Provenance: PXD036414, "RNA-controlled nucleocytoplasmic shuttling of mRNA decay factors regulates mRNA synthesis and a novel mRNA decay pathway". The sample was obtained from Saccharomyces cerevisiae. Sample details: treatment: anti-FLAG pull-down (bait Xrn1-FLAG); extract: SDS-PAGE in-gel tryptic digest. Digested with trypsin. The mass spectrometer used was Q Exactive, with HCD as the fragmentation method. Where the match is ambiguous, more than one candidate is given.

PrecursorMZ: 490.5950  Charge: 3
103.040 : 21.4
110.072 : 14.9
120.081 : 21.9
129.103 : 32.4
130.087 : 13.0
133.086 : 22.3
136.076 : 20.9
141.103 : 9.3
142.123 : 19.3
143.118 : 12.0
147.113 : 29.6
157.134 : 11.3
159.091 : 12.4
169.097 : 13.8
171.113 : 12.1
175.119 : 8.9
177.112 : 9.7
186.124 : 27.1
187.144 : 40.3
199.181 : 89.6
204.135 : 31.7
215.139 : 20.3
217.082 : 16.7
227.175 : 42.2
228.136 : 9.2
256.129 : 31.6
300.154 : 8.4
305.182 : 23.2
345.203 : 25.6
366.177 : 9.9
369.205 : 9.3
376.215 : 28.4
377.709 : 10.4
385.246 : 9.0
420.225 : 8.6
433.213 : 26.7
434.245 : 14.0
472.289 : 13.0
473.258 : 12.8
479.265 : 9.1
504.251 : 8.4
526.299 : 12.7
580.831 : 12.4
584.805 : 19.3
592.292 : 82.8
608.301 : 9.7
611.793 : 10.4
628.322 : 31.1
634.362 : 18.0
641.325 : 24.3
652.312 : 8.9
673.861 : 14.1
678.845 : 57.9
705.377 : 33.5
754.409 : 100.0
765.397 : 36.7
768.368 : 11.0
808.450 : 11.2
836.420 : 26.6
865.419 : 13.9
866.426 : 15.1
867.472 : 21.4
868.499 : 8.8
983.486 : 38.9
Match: ITSK[Carbamidomethyl]FMITDATGK
Match confidence: 90%
Mass error: +2.4 ppm
Matched intensity: 43%
Bonds covered: 11 of 12
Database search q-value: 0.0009
Protein: 5'-3' exoribonuclease 1 (XRN1, P22147)
Position in protein: 1001-1013
Measured neutral mass: 1468.763 Da
Fragment matches: 147.113 [y1] | 204.135 [y2] | 305.182 [y3] | 376.215 [y4] | 592.292 [y6] | 705.377 [y7] | 836.420 [y8] | 983.486 [y9] | 584.805 [y10^2] | 628.322 [y11^2] | 678.845 [y12^2] | 215.139 [b2] | 634.362 [b5] | 765.397 [b6] | 129.103 [y1-H2O] | 130.087 [y1-NH3] | 186.124 [y2-H2O] | 187.144 [a2] | 420.225 [SK[Carbamidomethyl]F internal] | 120.081 [immonium F]